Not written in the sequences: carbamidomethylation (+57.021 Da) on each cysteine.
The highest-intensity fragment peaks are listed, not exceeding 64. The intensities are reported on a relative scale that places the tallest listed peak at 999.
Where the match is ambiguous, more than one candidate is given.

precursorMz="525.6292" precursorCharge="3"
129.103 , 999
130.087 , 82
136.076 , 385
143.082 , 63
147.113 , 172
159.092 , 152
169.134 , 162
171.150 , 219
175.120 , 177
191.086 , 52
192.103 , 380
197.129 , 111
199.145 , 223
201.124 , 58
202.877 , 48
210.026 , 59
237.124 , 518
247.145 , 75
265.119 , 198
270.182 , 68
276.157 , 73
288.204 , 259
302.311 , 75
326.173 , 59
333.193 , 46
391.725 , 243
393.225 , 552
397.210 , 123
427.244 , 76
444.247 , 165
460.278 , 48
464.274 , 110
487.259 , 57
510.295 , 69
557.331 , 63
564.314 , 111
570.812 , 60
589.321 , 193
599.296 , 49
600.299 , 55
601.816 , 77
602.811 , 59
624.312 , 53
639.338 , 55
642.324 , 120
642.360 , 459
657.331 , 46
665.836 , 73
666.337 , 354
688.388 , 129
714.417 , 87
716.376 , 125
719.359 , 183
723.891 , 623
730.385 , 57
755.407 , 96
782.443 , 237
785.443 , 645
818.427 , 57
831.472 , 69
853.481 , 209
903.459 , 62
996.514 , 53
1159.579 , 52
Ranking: {"KYGVAEGRPLSELR": "99%"}
Molecular formula: C69H115N21O21
Calculated monoisotopic mass: 1573.8576 Da
Share of listed intensity explained: 21%
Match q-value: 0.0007
Source protein: Fructose-2,6-bisphosphatase TIGAR (TIGAR, Q1JQA7)
Precursor neutral mass: 1573.866 Da
Stretches of unproven order: G3-V4, A5-E6, G7-R8, P9-E12
Fragment matches: 136.076 Imm-Y, 175.120 y1, 288.204 y2, 464.274 y8^2+, 564.314 y10^2+, 570.812 b11-H2O^2+, 642.360 y12^2+, 714.417 y6, 723.891 y13^2+

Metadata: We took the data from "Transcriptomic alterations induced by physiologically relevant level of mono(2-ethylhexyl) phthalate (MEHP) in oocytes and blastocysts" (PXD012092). Sampled organism(s): Bos taurus. Sample details: material: in vitro matured oocytes (pool of 200). Digest: trypsin. What were the spectra measured on? Q Exactive.